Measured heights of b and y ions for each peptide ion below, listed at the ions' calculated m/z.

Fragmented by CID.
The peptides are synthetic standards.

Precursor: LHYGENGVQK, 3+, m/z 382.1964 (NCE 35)
126.079 1 b2(2+)
138.089 1 y2(2+)
147.113 32 y1
187.624 9 y3(2+)
207.610 2 b3(2+)
216.134 13 y4(2+)
236.121 4 b4(2+)
251.150 48 b2
273.156 71 y5(2+)
275.171 71 y2
300.642 92 b5(2+)
337.677 1 y6(2+)
357.664 82 b6(2+)
366.188 6 y7(2+)
374.240 51 y3
386.175 5 b7(2+)
414.214 20 b3
431.261 100 y4
435.709 37 b8(2+)
447.719 20 y8(2+)
471.235 13 b4
499.738 29 b9(2+)
516.249 4 y9(2+)
545.304 35 y5
600.278 62 b5
674.347 1 y6
714.321 9 b6
731.368 1 y7
771.342 13 b7
870.410 2 b8

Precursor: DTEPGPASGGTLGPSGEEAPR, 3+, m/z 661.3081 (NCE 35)
217.082 3 b2
272.172 13 y2
301.151 4 y5(2+)
343.209 7 y3
346.124 15 b3
373.177 4 y7(2+)
421.704 54 y8(2+)
443.177 4 b4
450.215 37 y9(2+)
472.251 11 y4
500.199 7 b5
506.757 9 y10(2+)
557.280 11 y11(2+)
585.791 25 y12(2+)
597.251 17 b6
601.294 13 y5
614.302 46 y13(2+)
658.315 1 y6
668.289 5 b7
693.336 4 y15(2+)
741.863 6 y16(2+)
745.348 11 y7
755.321 18 b8
770.374 10 y17(2+)
812.342 12 b9
818.900 100 y18(2+)
842.400 42 y8
883.421 8 y19(2+)
899.422 30 y9
970.411 11 b11
1012.506 2 y10
1083.495 13 b12
1113.553 1 y11
1140.517 12 b13
1227.596 1 y13
1324.602 1 b15

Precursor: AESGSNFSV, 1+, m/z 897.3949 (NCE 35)
288.119 1 b3
345.140 2 b4
352.187 1 y3
432.173 5 b5
466.230 7 y4
546.215 22 b6
553.262 6 y5
610.283 10 y6
693.284 100 b7
697.315 60 y7
780.316 79 b8
826.358 7 y8

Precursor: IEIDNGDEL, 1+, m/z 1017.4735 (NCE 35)
356.218 3 b3
376.171 1 y3
433.193 1 y4
471.245 7 b4
547.236 22 y5
585.288 12 b5
642.309 9 b6
662.263 26 y6
757.336 59 b7
775.347 63 y7
886.379 100 b8
904.389 6 y8

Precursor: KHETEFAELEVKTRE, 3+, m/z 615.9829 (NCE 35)
198.106 1 b3(2+)
203.108 1 y3(2+)
266.161 3 b2
267.156 4 y4(2+)
304.162 1 y2
313.151 1 b5(2+)
316.690 7 y5(2+)
381.211 1 y6(2+)
386.685 2 b6(2+)
395.204 2 b3
405.209 12 y3
422.203 1 b7(2+)
437.753 18 y7(2+)
486.725 10 b8(2+)
496.251 2 b4
502.275 7 y8(2+)
533.304 42 y4
537.793 4 y9(2+)
543.267 26 b9(2+)
607.788 71 b10(2+)
611.327 1 y10(2+)
625.294 1 b5
632.373 11 y5
657.322 5 b11(2+)
675.849 2 y11(2+)
721.370 4 b12(2+)
726.372 27 y12(2+)
761.415 11 y6
772.362 6 b6
790.894 63 y13(2+)
843.400 4 b7
849.944 11 b14(2+)
859.423 100 y14(2+)
874.499 5 y7
972.442 7 b8
1003.542 3 y8
1074.579 2 y9
1085.526 6 b9
1214.569 2 b10
1221.647 1 y10
1313.637 1 b11
1451.738 1 y12
1580.780 1 y13

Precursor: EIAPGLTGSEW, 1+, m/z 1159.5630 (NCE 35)
334.140 1 y2
411.224 1 b4
421.172 1 y3
468.245 1 b5
478.193 1 y4
579.241 3 y5
581.329 2 b6
682.377 3 b7
692.325 1 y6
739.398 2 b8
749.346 1 y7
826.430 3 b9
846.399 100 y8
917.436 26 y9
955.473 13 b10
1030.520 1 y10

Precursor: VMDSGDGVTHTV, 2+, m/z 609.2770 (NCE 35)
219.134 6 y2
231.116 21 b2
307.169 1 y6(2+)
346.143 13 b3
356.193 7 y3
393.193 1 y8(2+)
433.175 10 b4
457.241 32 y4
490.197 9 b5
494.223 14 y10(2+)
500.214 4 b10(2+)
550.737 46 b11(2+)
556.309 15 y5
559.743 28 y11(2+)
613.330 1 y6
662.245 5 b7
728.357 11 y7
761.313 21 b8
785.379 23 y8
862.361 6 b9
872.411 26 y9
987.438 100 y10
999.420 7 b10
1100.468 1 b11
1118.478 5 y11

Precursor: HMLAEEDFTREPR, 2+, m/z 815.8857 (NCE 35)
269.107 21 b2
272.172 37 y2
356.160 1 b6(2+)
382.191 4 b3
401.214 8 y3
403.219 1 y6(2+)
413.674 2 b7(2+)
453.228 5 b4
487.208 1 b8(2+)
525.254 3 y8(2+)
557.315 11 y4
582.270 10 b5
615.782 4 b10(2+)
625.294 4 y10(2+)
658.363 3 y5
680.304 3 b11(2+)
681.836 9 y11(2+)
711.313 12 b6
728.830 4 b12(2+)
747.356 13 y12(2+)
805.432 42 y6
826.340 23 b7
920.458 11 y7
973.408 3 b8
1049.501 8 y8
1074.456 2 b9
1178.544 2 y9
1230.557 10 b10
1249.581 4 y10
1359.600 100 b11
1362.665 4 y11
1456.653 2 b12
1493.705 1 y12